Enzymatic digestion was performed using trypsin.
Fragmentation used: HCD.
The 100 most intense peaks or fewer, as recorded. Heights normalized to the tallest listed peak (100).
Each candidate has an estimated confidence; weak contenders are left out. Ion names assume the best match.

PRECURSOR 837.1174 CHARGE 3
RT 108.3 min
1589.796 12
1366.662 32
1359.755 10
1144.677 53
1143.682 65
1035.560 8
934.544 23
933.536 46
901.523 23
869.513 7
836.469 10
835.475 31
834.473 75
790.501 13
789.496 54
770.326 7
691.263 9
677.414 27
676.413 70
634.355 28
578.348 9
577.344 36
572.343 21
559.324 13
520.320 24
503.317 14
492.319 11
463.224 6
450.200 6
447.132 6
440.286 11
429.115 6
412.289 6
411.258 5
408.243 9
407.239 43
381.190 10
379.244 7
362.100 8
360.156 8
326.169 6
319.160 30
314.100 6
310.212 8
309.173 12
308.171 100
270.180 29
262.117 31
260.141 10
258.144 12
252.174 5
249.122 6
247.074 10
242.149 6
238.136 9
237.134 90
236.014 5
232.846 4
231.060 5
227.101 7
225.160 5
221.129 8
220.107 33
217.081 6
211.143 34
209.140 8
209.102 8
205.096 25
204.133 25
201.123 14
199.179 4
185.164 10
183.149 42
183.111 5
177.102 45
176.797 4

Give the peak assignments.
- 503.317: y(4)
- 634.355: y(5)
- 834.473: y(7)
- 933.536: y(8)
- 1143.682: y(10)
- 572.343: y(10)^2
- 1359.755: y(12)
- 1589.796: y(14)
- 237.134: b(2)
- 308.171: b(3)
- 407.239: b(4)
- 520.320: b(5)
- 577.344: b(6)
- 676.413: b(7)
- 789.496: b(8)
- 1035.560: b(10)
- 1366.662: b(13)
- 258.144: y(2)-H2O
- 209.140: a(2)
- 379.244: a(4)
- 183.111: internal VT-H2O
- 183.149: internal PL-CO
- 201.123: internal VT
- 209.102: internal HA
- 211.143: internal PL
- 217.081: internal DT
- 231.060: internal DD
- 247.074: internal MD
- 260.141: internal MK
- 270.180: internal VIG
- 310.212: internal PLV
- 326.169: internal DPL
- 360.156: internal LMD
- 362.100: internal MDD
- 411.258: internal PLVT
- 447.132: internal DDTD
- 238.136: b(2) M+1
- 309.173: b(3) M+1
- 408.243: b(4) M+1
- 578.348: b(6) M+1
- 677.414: b(7) M+1
- 790.501: b(8) M+1
- 835.475: y(7) M+1
- 934.544: y(8) M+1
- 1144.677: y(10) M+1

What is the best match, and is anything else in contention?
1. VHAVIGVLMDDTDPLVTVMKVEK [almost certain, 99%]